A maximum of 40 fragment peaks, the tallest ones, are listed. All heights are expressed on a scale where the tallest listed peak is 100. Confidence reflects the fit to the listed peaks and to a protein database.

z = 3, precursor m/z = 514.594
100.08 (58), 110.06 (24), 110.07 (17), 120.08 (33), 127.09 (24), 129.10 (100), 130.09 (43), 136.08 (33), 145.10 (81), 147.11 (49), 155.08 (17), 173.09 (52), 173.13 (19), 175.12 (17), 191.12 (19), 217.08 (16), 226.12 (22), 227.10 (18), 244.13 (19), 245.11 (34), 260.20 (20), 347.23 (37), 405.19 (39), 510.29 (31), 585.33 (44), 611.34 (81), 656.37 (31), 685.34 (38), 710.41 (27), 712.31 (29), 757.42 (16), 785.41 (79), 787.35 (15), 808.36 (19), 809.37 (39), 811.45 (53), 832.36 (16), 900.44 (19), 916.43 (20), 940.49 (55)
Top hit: ATDADKETVTYSIK (secure, 98%)
Formula: C66H108N16O26; Calculated monoisotopic mass: 1540.7621 Da; Cleavages seen: 9 of 13; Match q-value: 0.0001; Order taken from the database: A1-T2, D3-K6
Fragment matches: 147.11 (y1); 260.20 (y2); 347.23 (y3); 510.29 (y4); 611.34 (y5); 710.41 (y6); 811.45 (y7); 940.49 (y8); 685.34 (y12++); 173.09 (b2); 832.36 (b8); 129.10 (y1-H2O); 130.09 (y1-NH3); 155.08 (b2-H2O); 145.10 (a2); 217.08 (internal TD); 244.13 (internal DK); 136.08 (Y immonium)

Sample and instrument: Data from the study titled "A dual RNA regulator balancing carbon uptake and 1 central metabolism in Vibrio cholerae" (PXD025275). organism=Vibrio cholerae O1 biovar El Tor str. N16961. Recorded for this sample: material: cell lysate immunoprecipitate; genotype: wild type with SPA-tagged vcdP over-expression plasmid; treatment: anti-FLAG pull-down; medium: LB; time: mid-log phase. Proteolysis was carried out with trypsin. These are HCD spectra acquired on Q Exactive Plus.